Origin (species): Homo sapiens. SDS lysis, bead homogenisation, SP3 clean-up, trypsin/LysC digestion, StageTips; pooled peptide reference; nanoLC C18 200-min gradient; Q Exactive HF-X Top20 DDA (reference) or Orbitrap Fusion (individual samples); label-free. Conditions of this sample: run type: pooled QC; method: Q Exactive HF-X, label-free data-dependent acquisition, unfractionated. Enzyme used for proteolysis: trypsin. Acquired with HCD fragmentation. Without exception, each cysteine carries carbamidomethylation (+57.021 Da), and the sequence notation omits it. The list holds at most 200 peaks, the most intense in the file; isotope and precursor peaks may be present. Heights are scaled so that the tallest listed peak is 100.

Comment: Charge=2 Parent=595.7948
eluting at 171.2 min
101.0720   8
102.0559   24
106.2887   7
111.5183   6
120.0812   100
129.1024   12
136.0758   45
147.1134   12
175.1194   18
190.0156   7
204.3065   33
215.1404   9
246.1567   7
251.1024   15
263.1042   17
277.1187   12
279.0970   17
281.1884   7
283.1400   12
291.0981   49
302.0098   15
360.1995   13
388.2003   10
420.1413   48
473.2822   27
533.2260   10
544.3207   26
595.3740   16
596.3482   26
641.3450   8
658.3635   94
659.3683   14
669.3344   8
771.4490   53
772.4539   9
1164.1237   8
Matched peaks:
102.06: imm(E)
120.08: imm(F)
175.12: y1
246.16: y2
263.10: a2
277.12: internal FE
291.10: b2
360.20: y3
420.14: b3
473.28: y4
533.23: b4
544.32: y5
658.36: y6
659.37: y6+i
771.45: y7
772.45: y7+i
Call: (+27.99)-DFELNALNAR
ID confidence: probable
PTMs: formylation on the N-terminus; Molecular formula: C51H79N15O18; Mass error: +1.9 ppm; Intensity explained: 65%; Backbone bonds with an ion: 8 of 9; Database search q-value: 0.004; Protein match: Myosin-7 (MYH7, P12883); Location: 1084-1093; Taxon: Homo sapiens; Residues the ladder does not order: D1-F2